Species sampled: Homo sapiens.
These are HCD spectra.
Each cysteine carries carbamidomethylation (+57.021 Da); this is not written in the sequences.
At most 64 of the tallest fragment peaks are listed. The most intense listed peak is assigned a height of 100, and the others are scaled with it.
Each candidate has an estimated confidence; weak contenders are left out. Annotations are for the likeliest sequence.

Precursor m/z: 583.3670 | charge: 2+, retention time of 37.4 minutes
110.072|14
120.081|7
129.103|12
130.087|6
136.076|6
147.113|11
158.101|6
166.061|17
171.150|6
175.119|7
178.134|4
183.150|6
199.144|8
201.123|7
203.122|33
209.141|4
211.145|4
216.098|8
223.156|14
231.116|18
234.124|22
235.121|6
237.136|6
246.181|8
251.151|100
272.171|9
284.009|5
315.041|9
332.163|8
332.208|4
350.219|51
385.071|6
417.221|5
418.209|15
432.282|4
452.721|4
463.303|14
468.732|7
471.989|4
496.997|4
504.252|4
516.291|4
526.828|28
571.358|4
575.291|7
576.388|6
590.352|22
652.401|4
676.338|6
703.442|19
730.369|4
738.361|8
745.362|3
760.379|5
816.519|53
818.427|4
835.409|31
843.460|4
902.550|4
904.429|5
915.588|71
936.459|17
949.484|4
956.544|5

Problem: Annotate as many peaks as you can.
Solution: 147.113 = y1 +K | 246.181 = y2 +V | 432.282 = y4 +SV | 590.352 = y6 +GT | 703.442 = y7 +I | 816.519 = y8 +L | 915.588 = y9 +V | 526.828 = y10^2 +H | 251.151 = b2 +LH | 350.219 = b3 +V | 463.303 = b4 +L | 576.388 = b5 +I | 129.103 = y1-18 | 130.087 = y1-17 | 332.208 = b3-18 | 902.550 = b9-18 | 223.156 = a2 | 171.150 = internal VV-28 | 199.144 = internal VV | 209.141 = internal HV-28 | 237.136 = internal HV | 110.072 = imm(H)

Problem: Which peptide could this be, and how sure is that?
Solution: {"LHVLIGTSVVK": 0.99}

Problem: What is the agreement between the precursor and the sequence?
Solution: Calculated m/z 583.3688 implies an error of -3.1 ppm.

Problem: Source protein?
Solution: Killer cell immunoglobulin-like receptor 2DS1 (KIR2DS1, Q14954), residues 244 to 254; number of other genes with the same peptide: 4.

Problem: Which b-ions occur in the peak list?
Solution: b2, b3, b4 and b5.